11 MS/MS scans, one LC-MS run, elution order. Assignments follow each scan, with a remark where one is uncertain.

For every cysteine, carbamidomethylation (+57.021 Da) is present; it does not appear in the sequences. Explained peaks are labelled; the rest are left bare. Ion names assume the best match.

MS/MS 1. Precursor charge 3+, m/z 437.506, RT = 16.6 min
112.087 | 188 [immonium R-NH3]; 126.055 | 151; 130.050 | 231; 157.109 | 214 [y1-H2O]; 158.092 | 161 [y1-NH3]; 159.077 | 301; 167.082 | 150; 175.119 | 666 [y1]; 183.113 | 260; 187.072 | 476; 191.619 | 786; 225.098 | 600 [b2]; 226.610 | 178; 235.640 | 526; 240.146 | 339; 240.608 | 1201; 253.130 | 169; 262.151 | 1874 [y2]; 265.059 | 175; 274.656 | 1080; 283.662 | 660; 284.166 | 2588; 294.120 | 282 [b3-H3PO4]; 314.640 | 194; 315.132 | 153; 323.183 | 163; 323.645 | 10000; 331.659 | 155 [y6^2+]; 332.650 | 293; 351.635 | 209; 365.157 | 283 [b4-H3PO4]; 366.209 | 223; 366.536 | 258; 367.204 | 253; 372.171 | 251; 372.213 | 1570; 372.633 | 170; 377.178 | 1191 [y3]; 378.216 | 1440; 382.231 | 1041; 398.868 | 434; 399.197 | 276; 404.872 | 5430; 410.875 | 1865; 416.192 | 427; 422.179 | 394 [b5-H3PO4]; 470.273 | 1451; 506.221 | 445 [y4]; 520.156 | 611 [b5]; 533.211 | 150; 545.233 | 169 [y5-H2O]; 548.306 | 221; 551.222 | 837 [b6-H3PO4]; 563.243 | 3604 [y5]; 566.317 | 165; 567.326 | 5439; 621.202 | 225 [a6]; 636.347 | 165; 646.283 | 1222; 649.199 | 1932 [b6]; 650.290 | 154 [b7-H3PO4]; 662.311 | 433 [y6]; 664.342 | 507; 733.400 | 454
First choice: SHS(+79.97)AGEVGEDSR 95%
Modified residues: phosphorylation on S3 | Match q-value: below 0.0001

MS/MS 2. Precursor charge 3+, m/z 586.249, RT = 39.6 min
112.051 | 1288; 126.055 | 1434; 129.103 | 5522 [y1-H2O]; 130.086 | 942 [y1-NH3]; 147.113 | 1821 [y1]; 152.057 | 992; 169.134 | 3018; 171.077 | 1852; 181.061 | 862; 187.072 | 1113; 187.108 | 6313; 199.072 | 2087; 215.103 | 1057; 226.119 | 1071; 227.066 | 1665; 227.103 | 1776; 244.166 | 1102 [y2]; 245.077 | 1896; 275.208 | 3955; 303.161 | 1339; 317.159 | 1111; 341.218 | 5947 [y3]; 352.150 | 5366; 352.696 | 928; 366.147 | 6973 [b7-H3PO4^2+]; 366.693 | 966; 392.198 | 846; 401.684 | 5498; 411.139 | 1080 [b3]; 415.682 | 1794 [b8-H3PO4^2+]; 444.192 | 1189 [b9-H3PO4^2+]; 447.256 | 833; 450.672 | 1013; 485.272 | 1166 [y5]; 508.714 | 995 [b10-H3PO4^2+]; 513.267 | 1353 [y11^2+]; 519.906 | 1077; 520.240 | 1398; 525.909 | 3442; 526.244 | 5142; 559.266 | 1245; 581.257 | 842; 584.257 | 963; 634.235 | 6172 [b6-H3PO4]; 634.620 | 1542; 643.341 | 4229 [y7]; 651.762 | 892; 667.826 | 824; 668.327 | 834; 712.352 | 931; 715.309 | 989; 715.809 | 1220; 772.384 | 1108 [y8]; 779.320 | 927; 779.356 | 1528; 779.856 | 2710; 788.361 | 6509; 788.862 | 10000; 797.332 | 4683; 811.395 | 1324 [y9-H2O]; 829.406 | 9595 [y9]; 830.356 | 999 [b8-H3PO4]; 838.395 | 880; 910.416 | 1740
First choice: SRS(+79.97)PGS(+79.97)PVGEGTGSPPK 55%; or S(+79.97)RSPGS(+79.97)PVGEGTGSPPK 35%; or S(+79.97)RS(+79.97)PGSPVGEGTGSPPK 10%
Same sequence; the site is what is uncertain.

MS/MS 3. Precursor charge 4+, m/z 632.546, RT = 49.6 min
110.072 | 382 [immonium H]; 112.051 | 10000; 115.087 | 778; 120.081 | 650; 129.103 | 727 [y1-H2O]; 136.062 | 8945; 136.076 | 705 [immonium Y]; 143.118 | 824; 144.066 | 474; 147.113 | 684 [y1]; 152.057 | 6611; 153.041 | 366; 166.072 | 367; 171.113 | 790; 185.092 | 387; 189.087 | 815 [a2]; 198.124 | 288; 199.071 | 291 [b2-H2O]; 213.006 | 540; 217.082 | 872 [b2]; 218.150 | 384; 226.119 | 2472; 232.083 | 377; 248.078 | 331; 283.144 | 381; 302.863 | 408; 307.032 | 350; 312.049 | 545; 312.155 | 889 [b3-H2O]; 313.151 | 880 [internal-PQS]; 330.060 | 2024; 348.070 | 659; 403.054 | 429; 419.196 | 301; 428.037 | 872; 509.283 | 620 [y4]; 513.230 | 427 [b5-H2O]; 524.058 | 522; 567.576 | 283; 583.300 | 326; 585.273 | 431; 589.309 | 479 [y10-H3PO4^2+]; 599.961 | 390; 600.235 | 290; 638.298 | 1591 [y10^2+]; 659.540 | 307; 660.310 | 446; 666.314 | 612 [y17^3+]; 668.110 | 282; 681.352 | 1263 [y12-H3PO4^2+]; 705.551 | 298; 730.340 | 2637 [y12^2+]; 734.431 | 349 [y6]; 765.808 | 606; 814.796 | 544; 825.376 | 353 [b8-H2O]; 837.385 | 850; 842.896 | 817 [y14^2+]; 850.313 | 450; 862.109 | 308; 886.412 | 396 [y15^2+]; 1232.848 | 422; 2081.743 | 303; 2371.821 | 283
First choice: DTLSNPQSPQPSPYNS(+79.97)PKPQHK 90%
Modified residues: phosphorylation on S16

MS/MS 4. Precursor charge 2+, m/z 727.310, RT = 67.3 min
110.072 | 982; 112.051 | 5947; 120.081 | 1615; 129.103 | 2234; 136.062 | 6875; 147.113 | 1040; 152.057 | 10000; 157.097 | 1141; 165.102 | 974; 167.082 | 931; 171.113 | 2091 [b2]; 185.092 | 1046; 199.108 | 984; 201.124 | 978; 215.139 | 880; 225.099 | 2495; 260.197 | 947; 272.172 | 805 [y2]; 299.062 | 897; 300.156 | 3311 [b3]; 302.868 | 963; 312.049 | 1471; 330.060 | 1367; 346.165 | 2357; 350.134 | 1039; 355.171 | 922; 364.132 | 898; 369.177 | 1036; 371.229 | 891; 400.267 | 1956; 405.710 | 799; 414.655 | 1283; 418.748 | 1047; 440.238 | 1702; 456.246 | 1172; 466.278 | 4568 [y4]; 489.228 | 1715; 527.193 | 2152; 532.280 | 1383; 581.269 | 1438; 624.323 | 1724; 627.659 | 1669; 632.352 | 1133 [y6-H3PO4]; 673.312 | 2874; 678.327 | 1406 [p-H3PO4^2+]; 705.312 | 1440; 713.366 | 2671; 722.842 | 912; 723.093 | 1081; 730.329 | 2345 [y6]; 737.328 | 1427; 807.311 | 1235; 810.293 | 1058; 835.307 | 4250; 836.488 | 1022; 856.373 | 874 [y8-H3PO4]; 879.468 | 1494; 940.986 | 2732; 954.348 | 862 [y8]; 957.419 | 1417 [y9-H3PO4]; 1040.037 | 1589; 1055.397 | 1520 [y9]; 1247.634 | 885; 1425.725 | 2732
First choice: LGEVTGS(+79.97)PS(+79.97)PPPR 99%
Modified residues: phosphorylation on S7 and phosphorylation on S9 | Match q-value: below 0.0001

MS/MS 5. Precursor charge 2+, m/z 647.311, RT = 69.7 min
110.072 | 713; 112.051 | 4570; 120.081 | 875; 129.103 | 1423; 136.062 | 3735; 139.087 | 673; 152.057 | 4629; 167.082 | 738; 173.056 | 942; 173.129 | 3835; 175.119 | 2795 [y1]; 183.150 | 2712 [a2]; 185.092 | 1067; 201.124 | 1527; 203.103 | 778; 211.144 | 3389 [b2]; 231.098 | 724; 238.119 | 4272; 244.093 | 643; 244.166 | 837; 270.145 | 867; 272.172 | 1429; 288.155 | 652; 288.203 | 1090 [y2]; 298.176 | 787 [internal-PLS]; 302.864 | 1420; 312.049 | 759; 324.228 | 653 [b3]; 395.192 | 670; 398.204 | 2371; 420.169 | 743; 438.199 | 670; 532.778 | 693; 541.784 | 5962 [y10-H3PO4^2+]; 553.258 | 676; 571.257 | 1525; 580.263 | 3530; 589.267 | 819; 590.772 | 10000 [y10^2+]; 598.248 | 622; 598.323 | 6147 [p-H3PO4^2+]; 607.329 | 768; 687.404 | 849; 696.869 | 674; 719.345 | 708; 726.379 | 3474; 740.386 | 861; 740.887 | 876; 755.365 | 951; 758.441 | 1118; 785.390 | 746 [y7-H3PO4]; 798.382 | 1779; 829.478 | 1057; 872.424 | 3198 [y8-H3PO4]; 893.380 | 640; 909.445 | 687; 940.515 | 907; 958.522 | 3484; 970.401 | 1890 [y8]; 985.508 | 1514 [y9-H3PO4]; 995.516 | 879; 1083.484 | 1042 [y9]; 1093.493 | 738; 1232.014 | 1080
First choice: IPLSGS(+79.97)NQEIR 75%; or IPLS(+79.97)GSNQEIR 15%
Same sequence; the site is what is uncertain.

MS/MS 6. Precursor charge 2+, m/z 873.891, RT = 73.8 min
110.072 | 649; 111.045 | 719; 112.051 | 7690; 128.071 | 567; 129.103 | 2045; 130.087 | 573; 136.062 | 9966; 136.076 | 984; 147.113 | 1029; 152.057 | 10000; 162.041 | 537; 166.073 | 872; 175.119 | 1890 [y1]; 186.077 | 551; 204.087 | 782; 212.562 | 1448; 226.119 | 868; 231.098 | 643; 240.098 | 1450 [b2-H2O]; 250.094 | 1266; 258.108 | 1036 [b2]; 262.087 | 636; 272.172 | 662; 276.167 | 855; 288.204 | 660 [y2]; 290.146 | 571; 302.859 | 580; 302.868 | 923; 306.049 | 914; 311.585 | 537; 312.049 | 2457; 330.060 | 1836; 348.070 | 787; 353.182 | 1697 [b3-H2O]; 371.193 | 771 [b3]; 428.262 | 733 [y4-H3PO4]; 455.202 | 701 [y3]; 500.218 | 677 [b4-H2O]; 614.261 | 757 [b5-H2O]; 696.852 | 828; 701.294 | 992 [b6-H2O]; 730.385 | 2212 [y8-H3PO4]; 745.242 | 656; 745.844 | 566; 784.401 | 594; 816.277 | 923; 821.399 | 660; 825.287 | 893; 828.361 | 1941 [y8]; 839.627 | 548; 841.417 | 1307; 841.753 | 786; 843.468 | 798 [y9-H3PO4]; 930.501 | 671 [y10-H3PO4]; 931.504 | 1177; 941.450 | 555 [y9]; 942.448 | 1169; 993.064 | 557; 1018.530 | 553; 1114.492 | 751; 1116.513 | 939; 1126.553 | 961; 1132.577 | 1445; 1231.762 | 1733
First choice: EQLM(+15.99)NSSLGSGTAS(+79.97)LR 95%
Modified residues: oxidation on M4 and phosphorylation on S14 | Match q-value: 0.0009

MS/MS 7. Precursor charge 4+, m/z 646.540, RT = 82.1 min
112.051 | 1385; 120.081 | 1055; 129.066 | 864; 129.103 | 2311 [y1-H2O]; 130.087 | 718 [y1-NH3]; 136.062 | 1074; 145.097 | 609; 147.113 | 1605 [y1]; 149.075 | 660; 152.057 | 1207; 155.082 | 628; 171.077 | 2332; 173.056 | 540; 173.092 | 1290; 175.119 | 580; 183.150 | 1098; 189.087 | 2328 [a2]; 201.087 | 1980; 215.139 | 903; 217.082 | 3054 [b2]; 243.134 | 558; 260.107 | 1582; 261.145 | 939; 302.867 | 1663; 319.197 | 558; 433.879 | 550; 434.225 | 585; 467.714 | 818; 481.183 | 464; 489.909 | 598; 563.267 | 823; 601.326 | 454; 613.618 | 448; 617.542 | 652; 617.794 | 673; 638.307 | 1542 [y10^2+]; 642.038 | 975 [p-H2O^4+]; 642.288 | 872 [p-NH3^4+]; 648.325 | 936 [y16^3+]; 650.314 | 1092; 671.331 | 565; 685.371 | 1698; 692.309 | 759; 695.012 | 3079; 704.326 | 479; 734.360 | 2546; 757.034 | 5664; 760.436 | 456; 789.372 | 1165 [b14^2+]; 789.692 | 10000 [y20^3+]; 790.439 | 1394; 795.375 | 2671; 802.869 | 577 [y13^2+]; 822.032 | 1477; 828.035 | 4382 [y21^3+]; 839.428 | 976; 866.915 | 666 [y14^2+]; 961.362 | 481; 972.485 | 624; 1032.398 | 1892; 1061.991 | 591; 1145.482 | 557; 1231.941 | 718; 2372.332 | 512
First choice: TDGEAS(+79.97)PLKEAEIREDEEEVEK 90%
Modified residues: phosphorylation on S6 | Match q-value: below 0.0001

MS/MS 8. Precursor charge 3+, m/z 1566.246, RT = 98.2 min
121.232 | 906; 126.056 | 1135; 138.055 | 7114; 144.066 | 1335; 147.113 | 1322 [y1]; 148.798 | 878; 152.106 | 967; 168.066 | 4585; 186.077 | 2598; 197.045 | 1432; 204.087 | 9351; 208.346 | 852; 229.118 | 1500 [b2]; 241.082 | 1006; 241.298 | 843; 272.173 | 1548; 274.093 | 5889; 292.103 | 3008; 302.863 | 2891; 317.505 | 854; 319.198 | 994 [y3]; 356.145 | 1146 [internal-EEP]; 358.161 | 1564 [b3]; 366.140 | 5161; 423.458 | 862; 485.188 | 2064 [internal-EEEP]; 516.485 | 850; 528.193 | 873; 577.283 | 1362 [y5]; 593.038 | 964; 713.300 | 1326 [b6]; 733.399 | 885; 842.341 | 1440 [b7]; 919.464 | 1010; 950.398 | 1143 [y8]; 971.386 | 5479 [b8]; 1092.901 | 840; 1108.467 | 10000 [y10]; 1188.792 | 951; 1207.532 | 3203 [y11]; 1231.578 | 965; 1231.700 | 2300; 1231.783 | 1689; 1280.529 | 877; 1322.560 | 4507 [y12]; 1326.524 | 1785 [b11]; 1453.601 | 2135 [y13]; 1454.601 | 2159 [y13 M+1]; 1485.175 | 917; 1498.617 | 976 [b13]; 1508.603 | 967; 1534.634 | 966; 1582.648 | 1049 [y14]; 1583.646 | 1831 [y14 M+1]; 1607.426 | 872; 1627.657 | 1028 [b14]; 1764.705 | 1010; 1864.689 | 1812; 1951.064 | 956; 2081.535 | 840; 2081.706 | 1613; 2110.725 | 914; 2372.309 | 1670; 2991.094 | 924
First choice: VEEEPEEEPEETAEDTT(+79.97)EDTEQDEDEEMDVGTDEEEETAK 30%; or VEEEPEEEPEETAEDTTEDT(+79.97)EQDEDEEMDVGTDEEEETAK 30%; or VEEEPEEEPEETAEDT(+79.97)TEDTEQDEDEEMDVGTDEEEETAK 30%
Same sequence; the site is what is uncertain.

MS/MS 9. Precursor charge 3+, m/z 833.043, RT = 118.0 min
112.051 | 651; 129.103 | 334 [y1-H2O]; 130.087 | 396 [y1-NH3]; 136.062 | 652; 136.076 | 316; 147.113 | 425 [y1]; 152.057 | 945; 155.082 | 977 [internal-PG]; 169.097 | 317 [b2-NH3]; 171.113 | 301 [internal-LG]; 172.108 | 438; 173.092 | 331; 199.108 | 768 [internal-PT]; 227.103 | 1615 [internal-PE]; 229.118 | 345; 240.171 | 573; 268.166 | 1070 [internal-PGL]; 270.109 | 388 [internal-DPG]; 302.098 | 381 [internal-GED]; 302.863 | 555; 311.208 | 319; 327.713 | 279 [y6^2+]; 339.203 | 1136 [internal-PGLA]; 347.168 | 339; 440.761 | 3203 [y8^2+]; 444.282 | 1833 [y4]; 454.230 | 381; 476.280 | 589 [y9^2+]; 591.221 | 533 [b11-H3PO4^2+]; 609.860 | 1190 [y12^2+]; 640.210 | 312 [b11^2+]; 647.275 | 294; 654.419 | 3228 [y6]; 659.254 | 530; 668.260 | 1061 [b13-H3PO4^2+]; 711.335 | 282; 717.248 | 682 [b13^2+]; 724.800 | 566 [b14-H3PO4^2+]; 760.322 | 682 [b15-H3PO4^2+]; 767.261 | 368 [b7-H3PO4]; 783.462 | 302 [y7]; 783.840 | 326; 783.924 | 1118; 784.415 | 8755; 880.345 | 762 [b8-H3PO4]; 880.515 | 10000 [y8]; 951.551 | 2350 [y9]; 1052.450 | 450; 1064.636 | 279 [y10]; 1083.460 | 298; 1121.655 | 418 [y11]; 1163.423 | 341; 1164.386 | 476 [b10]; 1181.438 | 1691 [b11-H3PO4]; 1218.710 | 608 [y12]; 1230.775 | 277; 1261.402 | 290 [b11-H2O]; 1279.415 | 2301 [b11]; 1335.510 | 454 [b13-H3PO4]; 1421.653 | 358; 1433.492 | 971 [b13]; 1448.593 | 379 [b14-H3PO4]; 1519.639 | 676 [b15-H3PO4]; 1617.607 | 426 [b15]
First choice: KGS(+79.97)SEES(+79.97)LGEDPGLAPEPLPTVK 35%; or KGSS(+79.97)EES(+79.97)LGEDPGLAPEPLPTVK 35%; or KGS(+79.97)S(+79.97)EESLGEDPGLAPEPLPTVK 25%
Same sequence; the site is what is uncertain.

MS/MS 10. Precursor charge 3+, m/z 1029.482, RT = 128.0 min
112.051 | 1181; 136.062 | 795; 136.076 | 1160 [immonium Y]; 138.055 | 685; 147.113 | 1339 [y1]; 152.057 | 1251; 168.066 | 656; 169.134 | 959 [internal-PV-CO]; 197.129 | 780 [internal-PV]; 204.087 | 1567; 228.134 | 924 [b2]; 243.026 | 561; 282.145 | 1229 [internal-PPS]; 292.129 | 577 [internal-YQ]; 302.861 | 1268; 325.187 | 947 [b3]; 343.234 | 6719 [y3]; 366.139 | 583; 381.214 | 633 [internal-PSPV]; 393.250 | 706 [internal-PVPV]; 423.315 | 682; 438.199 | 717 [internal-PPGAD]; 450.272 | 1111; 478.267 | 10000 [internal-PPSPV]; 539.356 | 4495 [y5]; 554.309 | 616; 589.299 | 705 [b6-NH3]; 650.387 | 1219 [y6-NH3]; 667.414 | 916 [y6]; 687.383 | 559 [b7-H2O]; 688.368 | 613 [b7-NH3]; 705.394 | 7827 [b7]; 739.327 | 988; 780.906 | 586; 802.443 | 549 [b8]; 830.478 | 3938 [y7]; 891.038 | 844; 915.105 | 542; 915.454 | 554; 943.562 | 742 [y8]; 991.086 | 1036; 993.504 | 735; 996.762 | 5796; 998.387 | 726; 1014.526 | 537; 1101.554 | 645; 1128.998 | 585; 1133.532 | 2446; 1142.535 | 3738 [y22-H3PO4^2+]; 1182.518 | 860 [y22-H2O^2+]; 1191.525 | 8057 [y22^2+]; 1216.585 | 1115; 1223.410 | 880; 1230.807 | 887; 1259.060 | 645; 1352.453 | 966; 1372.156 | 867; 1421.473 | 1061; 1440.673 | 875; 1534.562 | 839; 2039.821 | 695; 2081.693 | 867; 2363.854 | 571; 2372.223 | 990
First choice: VQPPSPVPPGADVSDSSDDES(+79.97)IYQPVPVK 30%; or VQPPSPVPPGADVSDSS(+79.97)DDESIYQPVPVK 20%; or VQPPSPVPPGADVSDS(+79.97)SDDESIYQPVPVK 20%; or VQPPSPVPPGADVS(+79.97)DSSDDESIYQPVPVK 20%
Same sequence; the site is what is uncertain.

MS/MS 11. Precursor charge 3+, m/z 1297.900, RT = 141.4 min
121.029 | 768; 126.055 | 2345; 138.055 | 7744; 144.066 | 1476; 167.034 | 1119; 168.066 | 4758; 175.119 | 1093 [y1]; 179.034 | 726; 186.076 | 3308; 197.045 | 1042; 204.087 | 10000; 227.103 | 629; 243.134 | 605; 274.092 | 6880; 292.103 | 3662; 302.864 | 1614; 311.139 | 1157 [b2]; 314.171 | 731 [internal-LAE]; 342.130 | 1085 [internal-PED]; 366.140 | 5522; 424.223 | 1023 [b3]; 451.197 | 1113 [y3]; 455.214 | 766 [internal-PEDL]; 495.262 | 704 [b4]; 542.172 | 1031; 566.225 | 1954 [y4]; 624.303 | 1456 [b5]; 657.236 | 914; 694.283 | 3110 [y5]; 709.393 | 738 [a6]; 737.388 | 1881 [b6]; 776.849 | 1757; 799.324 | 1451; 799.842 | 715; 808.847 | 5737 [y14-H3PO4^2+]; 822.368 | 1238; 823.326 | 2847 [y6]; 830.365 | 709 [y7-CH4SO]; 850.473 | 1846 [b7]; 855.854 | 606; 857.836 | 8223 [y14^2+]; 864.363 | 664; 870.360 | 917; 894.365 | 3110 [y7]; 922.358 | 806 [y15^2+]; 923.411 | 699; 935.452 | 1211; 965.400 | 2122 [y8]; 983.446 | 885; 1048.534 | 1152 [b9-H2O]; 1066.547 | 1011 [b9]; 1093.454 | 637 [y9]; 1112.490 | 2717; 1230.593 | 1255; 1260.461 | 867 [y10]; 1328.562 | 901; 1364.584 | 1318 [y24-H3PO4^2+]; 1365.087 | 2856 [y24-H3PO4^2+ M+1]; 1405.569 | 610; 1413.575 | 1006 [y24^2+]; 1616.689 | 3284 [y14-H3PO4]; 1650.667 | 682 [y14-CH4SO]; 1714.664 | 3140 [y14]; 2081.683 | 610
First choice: YFLAELLSEPNQTENDALEPEDLS(+79.97)QAAEQDEM(+15.99)R 99%
Modified residues: phosphorylation on S24 and oxidation on M32 | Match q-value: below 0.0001

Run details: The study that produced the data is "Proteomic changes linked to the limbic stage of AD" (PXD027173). Taxon: Homo sapiens. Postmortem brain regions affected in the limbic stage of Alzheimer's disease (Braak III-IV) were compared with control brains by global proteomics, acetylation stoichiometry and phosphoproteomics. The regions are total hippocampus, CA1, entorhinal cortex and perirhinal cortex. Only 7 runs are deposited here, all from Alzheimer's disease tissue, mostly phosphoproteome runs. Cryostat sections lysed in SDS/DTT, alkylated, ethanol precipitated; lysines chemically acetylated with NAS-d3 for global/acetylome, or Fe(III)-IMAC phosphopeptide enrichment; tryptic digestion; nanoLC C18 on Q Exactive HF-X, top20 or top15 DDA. Sample conditions: material: brain tissue, entorhinal cortex; clinical group: Alzheimer's disease (Braak stage III-IV); extract: Fe(III)-IMAC phosphopeptide enrichment. Proteins were subjected to digestion with trypsin. Fragmentation technique: HCD.